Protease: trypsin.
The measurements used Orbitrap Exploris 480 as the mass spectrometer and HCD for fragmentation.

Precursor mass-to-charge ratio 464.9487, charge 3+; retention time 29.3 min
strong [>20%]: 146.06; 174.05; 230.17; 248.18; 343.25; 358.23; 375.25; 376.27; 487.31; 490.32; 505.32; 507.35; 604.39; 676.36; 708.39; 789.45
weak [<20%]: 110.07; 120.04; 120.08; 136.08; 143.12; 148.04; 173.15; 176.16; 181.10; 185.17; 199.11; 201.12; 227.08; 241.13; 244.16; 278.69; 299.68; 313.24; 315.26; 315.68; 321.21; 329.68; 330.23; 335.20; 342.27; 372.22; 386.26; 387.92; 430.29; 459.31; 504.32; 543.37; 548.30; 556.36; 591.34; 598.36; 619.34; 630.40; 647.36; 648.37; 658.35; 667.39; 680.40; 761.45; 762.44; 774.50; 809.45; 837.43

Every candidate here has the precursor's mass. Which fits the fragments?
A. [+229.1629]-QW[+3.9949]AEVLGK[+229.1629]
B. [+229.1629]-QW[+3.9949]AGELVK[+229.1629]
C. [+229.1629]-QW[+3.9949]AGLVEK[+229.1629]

C.

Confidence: 0.90
Fragment assignments: tag ion at 230.17, y(2)-H2O++ at 244.16, a(1) at 330.23, b(1) at 358.23, y(1) at 376.27, y(2)-H2O at 487.31, y(2) at 505.32, b(2) at 548.30, a(3) at 591.34, y(3) at 604.39, b(3) at 619.34, a(4) at 648.37, b(4)-H2O at 658.35, b(4) at 676.36, a(5) at 761.45, y(5) at 774.50, b(5) at 789.45